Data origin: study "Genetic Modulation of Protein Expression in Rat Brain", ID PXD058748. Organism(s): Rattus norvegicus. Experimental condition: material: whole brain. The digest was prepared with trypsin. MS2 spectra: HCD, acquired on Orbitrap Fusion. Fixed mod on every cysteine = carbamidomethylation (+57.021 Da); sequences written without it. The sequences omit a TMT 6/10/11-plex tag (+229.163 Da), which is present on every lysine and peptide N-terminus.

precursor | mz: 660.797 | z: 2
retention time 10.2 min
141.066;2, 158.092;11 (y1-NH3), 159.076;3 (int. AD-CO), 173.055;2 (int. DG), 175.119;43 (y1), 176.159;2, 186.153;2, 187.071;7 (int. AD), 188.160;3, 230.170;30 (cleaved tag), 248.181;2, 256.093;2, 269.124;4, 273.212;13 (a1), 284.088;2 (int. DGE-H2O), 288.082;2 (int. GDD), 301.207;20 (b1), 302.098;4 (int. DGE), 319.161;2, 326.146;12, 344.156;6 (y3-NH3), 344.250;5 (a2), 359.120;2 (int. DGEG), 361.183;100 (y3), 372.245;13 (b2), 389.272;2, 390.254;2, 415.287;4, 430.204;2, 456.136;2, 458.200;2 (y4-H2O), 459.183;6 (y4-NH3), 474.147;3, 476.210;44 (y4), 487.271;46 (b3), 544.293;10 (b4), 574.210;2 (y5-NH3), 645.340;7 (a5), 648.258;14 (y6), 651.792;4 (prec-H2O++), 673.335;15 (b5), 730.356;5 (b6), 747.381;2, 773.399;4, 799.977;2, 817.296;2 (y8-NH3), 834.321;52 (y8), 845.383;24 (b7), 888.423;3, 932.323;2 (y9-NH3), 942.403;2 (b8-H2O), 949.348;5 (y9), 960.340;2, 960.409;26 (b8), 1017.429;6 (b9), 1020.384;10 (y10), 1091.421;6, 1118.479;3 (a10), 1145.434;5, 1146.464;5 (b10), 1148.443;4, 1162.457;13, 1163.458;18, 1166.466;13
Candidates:
1. AADGEGDDGER [very high, 99%]
Theoretical neutral mass: 1319.5792 Da
Matched intensity: 83%
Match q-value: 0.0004
Observed mass: 1319.579 Da
Stretches of unproven order: none